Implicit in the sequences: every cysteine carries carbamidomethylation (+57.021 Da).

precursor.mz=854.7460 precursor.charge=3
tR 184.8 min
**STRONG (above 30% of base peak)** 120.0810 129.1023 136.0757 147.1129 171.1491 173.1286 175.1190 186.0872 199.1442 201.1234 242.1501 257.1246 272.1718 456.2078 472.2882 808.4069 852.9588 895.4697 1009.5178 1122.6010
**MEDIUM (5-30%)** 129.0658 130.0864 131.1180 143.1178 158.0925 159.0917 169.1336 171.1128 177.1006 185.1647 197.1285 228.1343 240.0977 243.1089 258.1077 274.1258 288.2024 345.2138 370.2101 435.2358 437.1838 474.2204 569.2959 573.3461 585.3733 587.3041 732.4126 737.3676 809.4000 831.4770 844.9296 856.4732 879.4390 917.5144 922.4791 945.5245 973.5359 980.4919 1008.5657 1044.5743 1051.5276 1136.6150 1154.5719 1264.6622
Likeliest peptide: NAGATCYM(ox)NSVIQQLYM(ox)IPSIR
Match probability: 99%
Other possibilities: none found
Calculated mass: 2561.2077 Da
Bond coverage: 11 of 21
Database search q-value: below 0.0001
Annotated peaks: 136.0757: imm. Y, 158.0925: a(2), 175.1190: y(1), 186.0872: b(2), 228.1343: y(4)-NH3++, 243.1089: b(3), 288.2024: y(2), 370.2101: int(IQQ), 472.2882: y(4), 585.3733: y(5), 732.4126: y(6), 831.4770: y(7)-CH4SO, 895.4697: y(7), 1008.5657: y(8), 1136.6150: y(9), 1264.6622: y(10)

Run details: organism=Homo sapiens. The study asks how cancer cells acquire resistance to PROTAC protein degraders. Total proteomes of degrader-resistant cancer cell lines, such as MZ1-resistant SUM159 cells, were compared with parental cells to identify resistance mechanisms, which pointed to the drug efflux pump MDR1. Experimental condition: strain: SUM159; material: cancer cells; resistance: MZ1-resistant; extract: total proteome. Proteolysis was carried out with trypsin. The spectra were recorded with HCD fragmentation.